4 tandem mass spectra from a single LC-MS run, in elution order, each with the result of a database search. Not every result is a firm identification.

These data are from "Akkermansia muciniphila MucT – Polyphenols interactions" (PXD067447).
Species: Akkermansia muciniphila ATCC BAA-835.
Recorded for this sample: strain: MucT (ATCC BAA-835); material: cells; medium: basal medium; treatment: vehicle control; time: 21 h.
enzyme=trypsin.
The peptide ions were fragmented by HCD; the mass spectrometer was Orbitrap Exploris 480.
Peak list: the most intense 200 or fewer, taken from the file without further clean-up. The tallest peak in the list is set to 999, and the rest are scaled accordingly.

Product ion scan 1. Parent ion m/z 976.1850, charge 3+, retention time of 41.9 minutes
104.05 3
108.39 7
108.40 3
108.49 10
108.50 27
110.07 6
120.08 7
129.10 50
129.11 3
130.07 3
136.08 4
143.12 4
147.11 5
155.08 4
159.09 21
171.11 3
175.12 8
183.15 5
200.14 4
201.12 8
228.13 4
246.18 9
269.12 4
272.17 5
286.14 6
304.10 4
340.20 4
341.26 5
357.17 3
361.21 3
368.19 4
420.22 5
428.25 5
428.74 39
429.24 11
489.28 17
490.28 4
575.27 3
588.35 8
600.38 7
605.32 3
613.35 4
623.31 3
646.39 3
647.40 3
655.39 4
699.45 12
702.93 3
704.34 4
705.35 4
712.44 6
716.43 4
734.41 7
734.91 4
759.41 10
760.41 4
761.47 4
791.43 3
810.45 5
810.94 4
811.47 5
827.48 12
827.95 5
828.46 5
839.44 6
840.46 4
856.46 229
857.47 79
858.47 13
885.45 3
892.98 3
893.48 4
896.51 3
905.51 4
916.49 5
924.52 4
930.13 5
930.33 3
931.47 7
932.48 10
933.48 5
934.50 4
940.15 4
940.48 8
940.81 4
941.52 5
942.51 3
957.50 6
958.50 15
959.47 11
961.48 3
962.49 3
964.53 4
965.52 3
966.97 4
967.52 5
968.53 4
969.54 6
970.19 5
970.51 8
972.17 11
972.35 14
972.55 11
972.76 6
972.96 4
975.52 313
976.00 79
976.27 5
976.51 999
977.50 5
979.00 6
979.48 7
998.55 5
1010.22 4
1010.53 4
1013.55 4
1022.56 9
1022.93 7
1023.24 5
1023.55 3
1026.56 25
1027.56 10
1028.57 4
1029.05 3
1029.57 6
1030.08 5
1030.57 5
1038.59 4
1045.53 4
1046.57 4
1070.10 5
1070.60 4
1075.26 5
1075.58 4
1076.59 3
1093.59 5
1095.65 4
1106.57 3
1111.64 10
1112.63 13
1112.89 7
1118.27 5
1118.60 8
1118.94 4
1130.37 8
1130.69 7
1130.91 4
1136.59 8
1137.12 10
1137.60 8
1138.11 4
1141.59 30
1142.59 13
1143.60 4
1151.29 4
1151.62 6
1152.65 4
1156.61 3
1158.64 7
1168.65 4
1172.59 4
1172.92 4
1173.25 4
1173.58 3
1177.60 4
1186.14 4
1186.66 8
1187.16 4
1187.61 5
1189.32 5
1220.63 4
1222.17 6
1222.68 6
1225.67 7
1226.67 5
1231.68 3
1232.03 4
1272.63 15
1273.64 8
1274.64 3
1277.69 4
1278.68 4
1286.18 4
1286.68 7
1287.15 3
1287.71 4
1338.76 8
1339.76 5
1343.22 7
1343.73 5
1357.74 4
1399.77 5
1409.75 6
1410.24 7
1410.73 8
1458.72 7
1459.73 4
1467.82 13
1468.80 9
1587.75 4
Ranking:
#1 KLVSTAVQNGLGGLEWMDGIPGNVGGSLR with an M+1 precursor - 0.98
Theoretical neutral mass: 2924.5178 Da; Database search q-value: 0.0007; Organism: Akkermansia muciniphila; Stretches of unproven order: K1-V3, S4-A6, Q8-G10, G22-N23, G25-L28
Peak identities: y_1 = 175.12, y_5 = 489.28, y_6 = 588.35, y_8 = 759.41, y_9 = 856.46, y_9^2 = 428.74, y_10 = 969.54, y_11 = 1026.56, y_12 = 1141.59, y_13 = 1272.63, y_14 = 1458.72, y_15 = 1587.75, b_3 = 341.26, b_6 = 600.38, b_7 = 699.45, b_10 = 998.55, b_11 = 1111.64, b_12 = 1168.65, b_13 = 1225.67, b_13^2 = 613.35, b_14 = 1338.76, b_15 = 1467.82, b_15^2 = 734.41, b_17^2 = 892.98, b_19^2 = 979.00, y_9-17 = 839.44, y_9-17^2 = 420.22, b_9-17 = 924.52, precursor-17^3 = 970.19, int AV-28 = 143.12, int PG = 155.08, int AV = 171.11, int VQ-28 = 200.14, int SL = 201.12, int VQ = 228.13, int PGN = 269.12, int DGI = 286.14, int MDG = 304.10, int GGLE = 357.17, int PGNV = 368.19, imm M = 104.05, imm R = 129.11, imm W = 159.09, y_9^2 M+1 = 429.24, b_15^2 M+1 = 734.91, y_8 M+1 = 760.41, y_9 M+1 = 857.47, y_9 M+2 = 858.47, b_17^2 M+1 = 893.48, precursor-17^3 M+1 = 970.51, y_11 M+1 = 1027.56, y_12 M+1 = 1142.59, y_12 M+2 = 1143.60, b_13 M+1 = 1226.67, y_13 M+1 = 1273.64, y_13 M+2 = 1274.64, b_14 M+1 = 1339.76, y_14 M+1 = 1459.73

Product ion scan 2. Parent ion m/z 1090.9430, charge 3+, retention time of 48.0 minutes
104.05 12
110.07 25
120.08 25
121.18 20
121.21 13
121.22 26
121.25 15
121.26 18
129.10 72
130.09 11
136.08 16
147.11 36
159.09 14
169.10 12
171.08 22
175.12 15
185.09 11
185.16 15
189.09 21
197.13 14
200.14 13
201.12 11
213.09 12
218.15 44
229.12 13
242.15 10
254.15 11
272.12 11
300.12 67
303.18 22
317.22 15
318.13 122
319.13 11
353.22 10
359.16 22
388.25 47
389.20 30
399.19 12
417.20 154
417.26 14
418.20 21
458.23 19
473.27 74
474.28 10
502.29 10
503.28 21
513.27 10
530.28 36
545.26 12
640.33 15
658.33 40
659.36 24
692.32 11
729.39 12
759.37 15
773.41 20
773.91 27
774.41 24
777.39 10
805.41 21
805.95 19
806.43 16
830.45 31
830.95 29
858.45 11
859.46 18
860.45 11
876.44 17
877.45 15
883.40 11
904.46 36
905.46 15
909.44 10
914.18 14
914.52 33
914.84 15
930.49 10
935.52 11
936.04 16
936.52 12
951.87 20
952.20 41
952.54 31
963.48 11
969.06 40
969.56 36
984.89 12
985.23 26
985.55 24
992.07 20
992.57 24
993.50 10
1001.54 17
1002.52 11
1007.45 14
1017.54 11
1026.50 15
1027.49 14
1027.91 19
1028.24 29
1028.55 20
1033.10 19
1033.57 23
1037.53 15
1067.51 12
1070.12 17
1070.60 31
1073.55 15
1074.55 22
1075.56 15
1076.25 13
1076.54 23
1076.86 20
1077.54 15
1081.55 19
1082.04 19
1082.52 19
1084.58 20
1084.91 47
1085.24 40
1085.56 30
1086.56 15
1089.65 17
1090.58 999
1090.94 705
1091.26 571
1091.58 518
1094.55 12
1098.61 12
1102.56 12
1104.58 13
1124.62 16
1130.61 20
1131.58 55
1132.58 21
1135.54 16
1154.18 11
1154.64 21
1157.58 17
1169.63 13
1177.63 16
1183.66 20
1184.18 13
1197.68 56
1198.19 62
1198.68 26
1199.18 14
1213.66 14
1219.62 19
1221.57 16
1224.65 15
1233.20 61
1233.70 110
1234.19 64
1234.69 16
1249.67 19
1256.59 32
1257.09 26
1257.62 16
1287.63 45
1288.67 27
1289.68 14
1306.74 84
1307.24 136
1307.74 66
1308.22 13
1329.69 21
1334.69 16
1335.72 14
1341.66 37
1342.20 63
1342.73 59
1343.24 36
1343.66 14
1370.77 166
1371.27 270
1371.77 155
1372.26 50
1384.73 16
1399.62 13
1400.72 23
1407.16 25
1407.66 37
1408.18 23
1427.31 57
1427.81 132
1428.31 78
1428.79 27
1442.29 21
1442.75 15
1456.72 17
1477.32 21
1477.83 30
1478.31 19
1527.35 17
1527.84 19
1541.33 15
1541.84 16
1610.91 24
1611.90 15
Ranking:
#1 STEVIGAFASELKGRIPIIGVGGIMNGVDAVAK with an M+1 precursor - 0.99
Theoretical neutral mass: 3268.7853 Da; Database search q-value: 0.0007; Organism: Akkermansia muciniphila; Stretches of unproven order: S1-T2, G6-A7, E11-L12, G14-R15, P17-I18, G20-V21, N26-V28
Peak identities: y_1 = 147.11, y_2 = 218.15, y_3 = 317.22, y_4 = 388.25, y_5 = 503.28, y_8 = 773.41, y_9 = 904.46, y_10 = 1017.54, y_11 = 1074.55, y_12 = 1131.58, y_17 = 1610.91, y_17^2 = 805.95, y_20^2 = 969.06, y_21^2 = 1033.10, y_23^2 = 1154.18, y_24^2 = 1197.68, y_25^2 = 1233.20, y_26^2 = 1306.74, y_28^2 = 1370.77, y_29^2 = 1427.31, y_30^3 = 984.89, y_31^2 = 1541.33, y_31^3 = 1027.91, b_2 = 189.09, b_3 = 318.13, b_4 = 417.20, b_5 = 530.28, b_7 = 658.33, b_8 = 805.41, b_9 = 876.44, b_10 = 963.48, b_15^2 = 773.91, b_16^2 = 830.45, b_18^2 = 935.52, b_19^2 = 992.07, b_21^2 = 1070.12, b_22^2 = 1098.61, b_24^2 = 1183.66, b_30^2 = 1477.32, y_1-18 = 129.10, y_1-17 = 130.09, y_2-18 = 200.14, y_2-17 = 201.12, b_2-18 = 171.08, b_3-18 = 300.12, b_4-18 = 399.19, b_7-18 = 640.33, b_9-18 = 858.45, a_4 = 389.20, a_5 = 502.29, precursor-18^3 = 1084.58, precursor-17^3 = 1084.91, int EV = 229.12, int IGA = 242.15, int GVD = 272.12, imm M = 104.05, imm F = 120.08, b_3 M+1 = 319.13, b_4 M+1 = 418.20, b_15^2 M+1 = 774.41, b_16^2 M+1 = 830.95, b_9-18 M+1 = 859.46, b_9 M+1 = 877.45, y_9 M+1 = 905.46, y_20^2 M+1 = 969.56, y_30^3 M+1 = 985.23, b_19^2 M+1 = 992.57, y_31^3 M+1 = 1028.24, precursor-17^3 M+1 = 1085.24, y_12 M+1 = 1132.58, y_24^2 M+1 = 1198.19, y_25^2 M+1 = 1233.70, y_25^2 M+2 = 1234.19, y_25^2 M+3 = 1234.69, y_26^2 M+1 = 1307.24, y_26^2 M+2 = 1307.74, y_28^2 M+1 = 1371.27, y_28^2 M+2 = 1371.77, y_28^2 M+3 = 1372.26, y_29^2 M+1 = 1427.81, y_29^2 M+2 = 1428.31, b_30^2 M+1 = 1477.83, b_30^2 M+2 = 1478.31, y_31^2 M+1 = 1541.84, y_17 M+1 = 1611.90

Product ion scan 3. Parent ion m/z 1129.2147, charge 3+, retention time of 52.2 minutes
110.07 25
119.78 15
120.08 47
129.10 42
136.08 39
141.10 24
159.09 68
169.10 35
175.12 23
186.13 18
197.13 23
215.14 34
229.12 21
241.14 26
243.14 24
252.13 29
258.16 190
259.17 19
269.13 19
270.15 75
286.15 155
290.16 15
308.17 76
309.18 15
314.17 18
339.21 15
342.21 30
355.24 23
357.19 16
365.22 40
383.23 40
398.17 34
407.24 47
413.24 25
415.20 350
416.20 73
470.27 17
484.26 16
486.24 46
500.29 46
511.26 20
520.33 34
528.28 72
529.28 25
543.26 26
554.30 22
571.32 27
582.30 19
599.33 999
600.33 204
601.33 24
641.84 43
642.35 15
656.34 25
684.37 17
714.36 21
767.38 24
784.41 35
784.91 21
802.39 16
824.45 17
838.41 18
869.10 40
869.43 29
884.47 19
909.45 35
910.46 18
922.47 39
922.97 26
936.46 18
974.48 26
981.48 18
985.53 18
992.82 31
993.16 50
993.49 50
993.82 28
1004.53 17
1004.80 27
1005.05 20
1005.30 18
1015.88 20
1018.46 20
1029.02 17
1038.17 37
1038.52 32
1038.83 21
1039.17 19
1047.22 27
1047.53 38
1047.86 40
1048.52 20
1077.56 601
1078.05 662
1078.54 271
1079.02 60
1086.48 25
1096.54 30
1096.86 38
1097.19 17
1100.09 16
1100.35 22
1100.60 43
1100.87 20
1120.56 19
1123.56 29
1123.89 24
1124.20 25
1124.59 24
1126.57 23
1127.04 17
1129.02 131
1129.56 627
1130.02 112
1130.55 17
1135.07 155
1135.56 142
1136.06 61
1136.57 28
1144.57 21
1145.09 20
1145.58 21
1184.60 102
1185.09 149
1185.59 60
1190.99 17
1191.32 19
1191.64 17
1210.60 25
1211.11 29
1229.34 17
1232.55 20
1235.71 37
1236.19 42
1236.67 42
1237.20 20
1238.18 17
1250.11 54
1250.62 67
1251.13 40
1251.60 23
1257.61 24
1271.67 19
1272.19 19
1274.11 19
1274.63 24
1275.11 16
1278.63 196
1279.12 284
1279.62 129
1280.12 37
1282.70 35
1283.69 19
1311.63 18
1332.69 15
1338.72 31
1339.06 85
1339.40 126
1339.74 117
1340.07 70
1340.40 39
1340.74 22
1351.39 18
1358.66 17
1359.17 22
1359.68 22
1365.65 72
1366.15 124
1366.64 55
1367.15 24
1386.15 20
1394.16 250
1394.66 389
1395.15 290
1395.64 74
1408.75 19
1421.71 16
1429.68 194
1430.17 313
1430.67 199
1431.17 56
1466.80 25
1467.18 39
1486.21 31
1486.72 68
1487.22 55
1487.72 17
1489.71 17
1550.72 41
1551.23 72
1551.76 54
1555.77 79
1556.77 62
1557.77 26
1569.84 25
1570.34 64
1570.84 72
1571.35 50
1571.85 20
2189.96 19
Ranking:
#1 WVEIAGC[Propionamide]GMVDPNVFEAVDRELGLDPGAQAR - 0.90
Theoretical neutral mass: 3384.6231 Da; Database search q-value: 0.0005; Organism: Akkermansia muciniphila; Stretches of unproven order: W1-V2, N13-V14, F15-E16, A17-D19, E21-L22, G23-L24, P26-A30
Peak identities: y_1 = 175.12, y_7 = 714.36, y_9 = 884.47, y_11 = 1126.57, y_12 = 1282.70, y_12^2 = 641.84, y_15^2 = 784.41, y_17^2 = 922.47, y_19^2 = 1029.02, y_20^2 = 1077.56, y_21^2 = 1135.07, y_22^2 = 1184.60, y_23^2 = 1250.11, y_24^2 = 1278.63, y_25^2 = 1365.65, y_27^2 = 1429.68, y_28^2 = 1486.21, y_29^2 = 1550.72, b_2 = 286.15, b_3 = 415.20, b_4 = 528.28, b_5 = 599.33, b_6 = 656.34, b_9 = 1018.46, b_11 = 1232.55, b_22^2 = 1251.60, b_25^2 = 1394.16, y_3-17 = 357.19, y_6-17 = 582.30, a_2 = 258.16, a_5 = 571.32, int VE = 229.12, int EIA = 314.17, int VEI = 342.21, int VEIA = 413.24, imm F = 120.08, imm W = 159.09, a_2 M+1 = 259.17, b_3 M+1 = 416.20, b_4 M+1 = 529.28, b_5 M+1 = 600.33, b_5 M+2 = 601.33, y_12^2 M+1 = 642.35, y_15^2 M+1 = 784.91, y_17^2 M+1 = 922.97, y_23^2 M+1 = 1250.62, y_23^2 M+2 = 1251.13, y_24^2 M+1 = 1279.12, y_24^2 M+2 = 1279.62, y_24^2 M+3 = 1280.12, y_25^2 M+1 = 1366.15, y_25^2 M+2 = 1366.64, y_25^2 M+3 = 1367.15, b_25^2 M+1 = 1394.66, b_25^2 M+2 = 1395.15, b_25^2 M+3 = 1395.64, y_27^2 M+1 = 1430.17, y_27^2 M+2 = 1430.67, y_27^2 M+3 = 1431.17, y_28^2 M+1 = 1486.72, y_28^2 M+2 = 1487.22, y_28^2 M+3 = 1487.72, y_29^2 M+1 = 1551.23

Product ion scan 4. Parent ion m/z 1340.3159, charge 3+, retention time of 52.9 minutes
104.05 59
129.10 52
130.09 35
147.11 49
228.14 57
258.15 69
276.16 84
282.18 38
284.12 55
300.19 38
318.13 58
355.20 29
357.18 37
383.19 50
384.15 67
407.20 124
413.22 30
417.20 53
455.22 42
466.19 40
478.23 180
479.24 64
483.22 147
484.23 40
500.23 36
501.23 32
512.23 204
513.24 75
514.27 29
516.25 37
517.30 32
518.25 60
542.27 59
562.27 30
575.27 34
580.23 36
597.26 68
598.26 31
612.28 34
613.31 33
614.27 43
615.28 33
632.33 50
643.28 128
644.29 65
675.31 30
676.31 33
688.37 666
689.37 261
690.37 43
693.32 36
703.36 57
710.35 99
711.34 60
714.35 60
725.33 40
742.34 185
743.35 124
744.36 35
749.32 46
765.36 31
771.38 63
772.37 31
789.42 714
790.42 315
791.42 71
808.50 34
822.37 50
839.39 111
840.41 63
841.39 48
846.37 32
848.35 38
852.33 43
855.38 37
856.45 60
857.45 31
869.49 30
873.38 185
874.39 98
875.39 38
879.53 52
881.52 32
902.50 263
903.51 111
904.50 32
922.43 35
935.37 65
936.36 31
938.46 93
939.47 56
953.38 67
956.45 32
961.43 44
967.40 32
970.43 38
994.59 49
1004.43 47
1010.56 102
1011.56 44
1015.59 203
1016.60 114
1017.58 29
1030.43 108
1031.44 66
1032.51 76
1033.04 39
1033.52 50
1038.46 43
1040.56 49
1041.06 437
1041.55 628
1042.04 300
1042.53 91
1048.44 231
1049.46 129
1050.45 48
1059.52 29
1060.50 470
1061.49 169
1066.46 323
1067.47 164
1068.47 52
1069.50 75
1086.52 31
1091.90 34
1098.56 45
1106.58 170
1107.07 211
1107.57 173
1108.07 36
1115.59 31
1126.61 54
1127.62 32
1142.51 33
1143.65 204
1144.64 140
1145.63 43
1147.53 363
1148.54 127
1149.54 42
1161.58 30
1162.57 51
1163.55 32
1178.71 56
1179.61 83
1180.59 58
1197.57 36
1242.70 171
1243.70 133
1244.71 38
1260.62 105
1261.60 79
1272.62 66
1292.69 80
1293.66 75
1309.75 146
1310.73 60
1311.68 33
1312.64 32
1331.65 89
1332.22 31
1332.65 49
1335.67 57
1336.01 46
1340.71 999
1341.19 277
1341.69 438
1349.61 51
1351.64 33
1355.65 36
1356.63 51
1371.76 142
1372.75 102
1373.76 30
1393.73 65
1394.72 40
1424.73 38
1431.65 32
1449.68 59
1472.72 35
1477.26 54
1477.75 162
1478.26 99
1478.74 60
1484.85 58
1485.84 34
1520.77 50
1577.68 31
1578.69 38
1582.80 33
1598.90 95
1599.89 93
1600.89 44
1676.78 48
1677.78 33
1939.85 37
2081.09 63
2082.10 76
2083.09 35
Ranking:
#1 TTDVTGC[Propionamide]CTLPEGVEMVMPGDNVNLEVQLITPIAMEK - 0.75
Peak identities: y_1 = 147.11, y_2 = 276.16, y_3 = 407.20, y_4 = 478.23, y_6 = 688.37, y_7 = 789.42, y_8 = 902.50, y_9 = 1015.59, y_10 = 1143.65, y_11 = 1242.70, y_12 = 1371.76, y_13 = 1484.85, y_14 = 1598.90, y_19 = 2081.09, y_19^2 = 1041.06, y_20^2 = 1106.58, y_24^2 = 1335.67, y_27^2 = 1477.26, b_3 = 318.13, b_4 = 417.20, b_5 = 518.25, b_6 = 575.27, b_7 = 749.32, b_8 = 852.33, b_9 = 953.38, b_10 = 1066.46, b_15 = 1577.68, y_1-18 = 129.10, y_1-17 = 130.09, y_2-18 = 258.15, y_10-17 = 1126.61, b_5-18 = 500.23, b_9-18 = 935.37, b_10-18 = 1048.44, a_10 = 1038.46, int NL = 228.14, int PIA = 282.18, int PEG = 284.12, int NLE = 357.18, int PGDN = 384.15, int PEGVE = 512.23, int PIAME = 542.27, int PGDNVN = 597.26, int PEGVEM = 643.28, imm M = 104.05, y_4 M+1 = 479.24, int PEGVE M+1 = 513.24, y_6 M+1 = 689.37, y_7 M+1 = 790.42, y_8 M+1 = 903.51, y_9 M+1 = 1016.60, y_19^2 M+1 = 1041.55, b_10 M+1 = 1067.47, b_10 M+2 = 1068.47, y_10-17 M+1 = 1127.62, y_10 M+1 = 1144.64, y_11 M+1 = 1243.70, y_11 M+2 = 1244.71, y_12 M+1 = 1372.75, y_12 M+2 = 1373.76, b_15 M+1 = 1578.69, y_19 M+1 = 2082.10, y_19 M+2 = 2083.09